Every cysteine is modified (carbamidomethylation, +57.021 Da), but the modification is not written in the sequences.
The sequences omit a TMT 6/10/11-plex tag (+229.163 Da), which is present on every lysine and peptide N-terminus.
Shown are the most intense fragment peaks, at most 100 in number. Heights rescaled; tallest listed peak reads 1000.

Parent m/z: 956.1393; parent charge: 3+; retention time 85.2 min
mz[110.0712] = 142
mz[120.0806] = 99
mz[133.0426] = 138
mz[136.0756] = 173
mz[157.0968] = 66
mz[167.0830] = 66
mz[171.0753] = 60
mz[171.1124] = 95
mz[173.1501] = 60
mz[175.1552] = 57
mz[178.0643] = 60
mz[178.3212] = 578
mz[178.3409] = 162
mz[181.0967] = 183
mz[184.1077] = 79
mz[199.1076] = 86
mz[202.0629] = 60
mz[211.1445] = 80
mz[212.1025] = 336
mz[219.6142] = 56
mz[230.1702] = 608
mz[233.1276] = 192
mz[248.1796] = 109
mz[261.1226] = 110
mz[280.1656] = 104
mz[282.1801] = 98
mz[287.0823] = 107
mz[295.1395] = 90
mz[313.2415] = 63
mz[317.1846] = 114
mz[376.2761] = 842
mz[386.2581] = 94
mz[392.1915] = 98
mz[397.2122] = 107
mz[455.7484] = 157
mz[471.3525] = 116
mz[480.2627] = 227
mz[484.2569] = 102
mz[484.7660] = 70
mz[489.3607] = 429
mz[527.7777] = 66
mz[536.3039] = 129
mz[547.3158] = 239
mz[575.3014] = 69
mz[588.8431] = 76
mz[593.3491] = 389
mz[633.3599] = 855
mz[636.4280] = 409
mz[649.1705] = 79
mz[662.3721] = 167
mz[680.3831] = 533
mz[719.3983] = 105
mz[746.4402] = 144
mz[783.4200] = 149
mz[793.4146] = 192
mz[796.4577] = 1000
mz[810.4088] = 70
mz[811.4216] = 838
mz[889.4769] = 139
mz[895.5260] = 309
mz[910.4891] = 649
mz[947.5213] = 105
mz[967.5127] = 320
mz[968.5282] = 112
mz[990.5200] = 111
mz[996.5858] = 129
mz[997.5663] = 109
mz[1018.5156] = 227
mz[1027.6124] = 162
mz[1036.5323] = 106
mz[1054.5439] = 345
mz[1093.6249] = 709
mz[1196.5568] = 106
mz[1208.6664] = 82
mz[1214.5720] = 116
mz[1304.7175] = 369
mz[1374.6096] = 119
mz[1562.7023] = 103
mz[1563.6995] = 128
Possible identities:
* SYLSMVGSCCTSPNPTVCFLK [firm]
Modifications: only the fixed ones
Monoisotopic mass: 2865.3939 Da
Error: +0.8 ppm
Matched intensity: 63%
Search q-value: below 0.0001
Protein match: Vitamin D-binding protein (GC, Q3MHN5)
Organism: Bos taurus
Neutral mass: 2865.396 Da
Order not fixed by the main ion series: S1-Y2, T11-S12, P13-N14, P15-T16
Fragment ions: 376.2761 (y1), 489.3607 (y2), 636.4280 (y3), 796.4577 (y4), 895.5260 (y5), 1093.6249 (y7), 547.3158 (y7(2+)), 1304.7175 (y9), 480.2627 (b2), 593.3491 (b3), 680.3831 (b4), 811.4216 (b5), 910.4891 (b6), 967.5127 (b7), 1054.5439 (b8), 1214.5720 (b9), 1374.6096 (b10), 471.3525 (y2-H2O), 662.3721 (b4-H2O), 793.4146 (b5-H2O), 1036.5323 (b8-H2O), 1196.5568 (b9-H2O), 157.0968 (VG internal), 171.1124 (PT-CO internal), 181.0967 (PT-H2O internal), 184.1077 (PN-CO internal), 199.1076 (PT internal), 212.1025 (PN internal), 120.0806 (imm(F)), 133.0426 (imm(C(cam))), 136.0756 (imm(Y)), 230.1702 (intact tag)

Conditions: The material is from Homo sapiens. Sample conditions: material: cultured cells. Enzyme: trypsin. For these measurements the instrument was Orbitrap Fusion Lumos and fragmentation was done by HCD.